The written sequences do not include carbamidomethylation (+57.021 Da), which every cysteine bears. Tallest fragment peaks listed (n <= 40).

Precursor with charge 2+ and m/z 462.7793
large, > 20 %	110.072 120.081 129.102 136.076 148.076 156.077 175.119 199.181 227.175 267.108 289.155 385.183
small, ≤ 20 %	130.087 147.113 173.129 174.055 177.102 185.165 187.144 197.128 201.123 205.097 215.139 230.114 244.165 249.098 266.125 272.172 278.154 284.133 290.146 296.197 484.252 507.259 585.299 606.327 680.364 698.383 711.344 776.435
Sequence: LLLTVTQH (confident)
Mods: none
Calculated mass: 923.5440 Da
Precursor error: +0.0 ppm
Cleavages seen: 6 of 7
Measured neutral mass: 923.544 Da
Fragment ions:
110.072 Imm-H
156.077 y1
173.129 TV-28 internal
187.144 LT-28 internal
197.128 LT-18 internal
199.181 a2
201.123 TV internal
215.139 LT internal
227.175 b2
230.114 TQ internal
266.125 y2-18
267.108 y2-17
284.133 y2
385.183 y3
484.252 y4
585.299 y5
698.383 y6

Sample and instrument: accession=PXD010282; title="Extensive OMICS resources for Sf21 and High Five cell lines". Species listed for the study: Spodoptera frugiperda and Trichoplusia ni. The sample was digested using trypsin. These are deconvoluted peaks, so an ion of higher charge, the precursor included, can appear at its 1+ m/z.